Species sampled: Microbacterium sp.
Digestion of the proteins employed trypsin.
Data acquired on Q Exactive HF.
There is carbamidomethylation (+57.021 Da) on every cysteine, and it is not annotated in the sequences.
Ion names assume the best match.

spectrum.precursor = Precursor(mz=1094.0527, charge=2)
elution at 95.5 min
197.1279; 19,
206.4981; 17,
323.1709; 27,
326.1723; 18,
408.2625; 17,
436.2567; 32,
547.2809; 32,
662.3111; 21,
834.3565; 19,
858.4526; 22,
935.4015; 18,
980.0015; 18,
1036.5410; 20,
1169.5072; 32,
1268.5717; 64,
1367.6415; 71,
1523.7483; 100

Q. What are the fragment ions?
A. 323.1709 is int(PPQ), 326.1723 is b3, 436.2567 is int(LPPQ), 547.2809 is y5, 662.3111 is y6, 834.3565 is y8, 935.4015 is y9, 980.0015 is y19++, 1036.5410 is y20++, 1169.5072 is y11, 1268.5717 is y12, 1367.6415 is y13, 1523.7483 is y15

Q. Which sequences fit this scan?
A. DLPPQIGVVVAYTGDDAETAR (0.99)

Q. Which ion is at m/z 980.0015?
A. Peak at m/z 980.0015, assigned y19++: the last 19 residues (PPQIGVVVAYTGDDAETAR), charge 2+.

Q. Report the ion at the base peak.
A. At m/z 1523.7483 the ion is y15, which denotes the last 15 residues (GVVVAYTGDDAETAR), charge 1+.